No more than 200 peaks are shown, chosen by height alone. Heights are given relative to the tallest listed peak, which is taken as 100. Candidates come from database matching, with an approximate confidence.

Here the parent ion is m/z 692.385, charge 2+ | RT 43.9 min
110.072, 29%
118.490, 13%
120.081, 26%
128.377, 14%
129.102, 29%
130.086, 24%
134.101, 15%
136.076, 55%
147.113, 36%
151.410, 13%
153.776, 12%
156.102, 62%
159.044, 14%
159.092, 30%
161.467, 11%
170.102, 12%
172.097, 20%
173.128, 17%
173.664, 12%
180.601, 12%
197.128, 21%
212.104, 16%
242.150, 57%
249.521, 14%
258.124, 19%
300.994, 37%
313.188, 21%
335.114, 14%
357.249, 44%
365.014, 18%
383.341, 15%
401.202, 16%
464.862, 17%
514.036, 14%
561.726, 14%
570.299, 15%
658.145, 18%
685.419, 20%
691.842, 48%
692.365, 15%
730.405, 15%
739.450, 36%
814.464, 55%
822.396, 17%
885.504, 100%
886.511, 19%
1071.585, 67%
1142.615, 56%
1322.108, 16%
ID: AAVAWAEK(lac)QPLK - 0.90
Modifications: lactylation on K8
Molecular formula: C64H102N16O18
Monoisotopic mass: 1382.7558 Da
Intensity explained: 47%
Bonds covered: 7 of 11
Neutral mass: 1382.755 Da
Fragment assignments: y(1) = 147.113, y(3) = 357.249, y(5) = 685.419, y(6) = 814.464, y(7) = 885.504, y(8) = 1071.585, y(9) = 1142.615, b(3) = 242.150, b(4) = 313.188, b(6) = 570.299, y(1)-H2O = 129.102, y(1)-NH3 = 130.086, internal-AW = 258.124, internal-AEK(lac) = 401.202, imm W = 159.092, y(7)+i = 886.511

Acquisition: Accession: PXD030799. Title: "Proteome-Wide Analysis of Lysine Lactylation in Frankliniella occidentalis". Derived from Frankliniella sp. BIOUG14947-G11. The sample: material: whole insect; extract: anti-lactyllysine immunoaffinity enrichment. Protease for the digest: trypsin. The measurements used Q Exactive HF as the mass spectrometer and HCD for fragmentation.